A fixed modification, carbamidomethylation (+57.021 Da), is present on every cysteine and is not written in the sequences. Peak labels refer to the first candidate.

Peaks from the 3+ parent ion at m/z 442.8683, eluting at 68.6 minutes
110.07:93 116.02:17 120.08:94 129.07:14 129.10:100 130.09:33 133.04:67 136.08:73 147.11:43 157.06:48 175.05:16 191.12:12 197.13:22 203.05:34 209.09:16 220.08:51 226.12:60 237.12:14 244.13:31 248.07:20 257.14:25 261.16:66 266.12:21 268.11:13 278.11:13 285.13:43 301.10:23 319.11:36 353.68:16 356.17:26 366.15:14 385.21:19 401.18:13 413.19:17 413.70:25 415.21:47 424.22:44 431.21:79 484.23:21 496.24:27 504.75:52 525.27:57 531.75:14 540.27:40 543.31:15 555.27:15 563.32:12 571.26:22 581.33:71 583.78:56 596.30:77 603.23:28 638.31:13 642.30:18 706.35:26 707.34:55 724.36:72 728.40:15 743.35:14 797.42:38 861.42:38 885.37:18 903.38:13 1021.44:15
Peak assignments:
147.11: y1
261.16: y2
424.22: y3
525.27: y4
596.30: y5
724.36: y6
861.42: y7
431.21: y7++
504.75: y8++
540.27: y9++
583.78: y10++
248.07: b2
319.11: b3
603.23: b5
366.15: b6++
903.38: b8
129.10: y1-H2O
130.09: y1-NH3
244.13: y2-NH3
706.35: y6-H2O
707.34: y6-NH3
353.68: y6-H2O++
496.24: y8-NH3++
531.75: y9-NH3++
301.10: b3-H2O
885.37: b8-H2O
133.04: a1
220.08: a2
257.14: internal FH-CO
266.12: internal HQ
278.11: internal YN
285.13: internal FH
356.17: internal AFH
413.19: internal FHQ
484.23: internal AFHQ
110.07: immonium H
120.08: immonium F
136.08: immonium Y
Putative IDs:
#1 CSAFHQATYNK - confident
Elemental formula: C57H83N17O18S; Theoretical neutral mass: 1325.5823 Da; Precursor error: +0.6 ppm; Matched intensity: 72%; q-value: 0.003; Source protein: DNA (cytosine-5)-methyltransferase 3A (DNMT3A, Q9Y6K1); Species: Homo sapiens; Observed mass: 1325.583 Da; Specificity: one end was not made by the enzyme; Order taken from the database: none

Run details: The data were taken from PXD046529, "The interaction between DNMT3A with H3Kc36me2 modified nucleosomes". This one is from Homo sapiens. DNMT3A1(1-427):H3Kc36me2 nucleosome complex cross-linked with EDC/sulfo-NHS, high-MW SDS-PAGE bands excised, trypsin digested, StageTip desalted; EASY-Spray 50 cm C18 nanoLC, Orbitrap Fusion Lumos, DDA, HCD, high/high acquisition. Recorded for this sample: material: recombinant DNMT3A1 (1-427) in complex with H3Kc36me2 nucleosomes; treatment: EDC/sulfo-NHS cross-linking; extract: gel bands above DNMT3A1 1-427, tryptic digest. Proteolytic enzyme: trypsin. Which instrument? Orbitrap Fusion Lumos.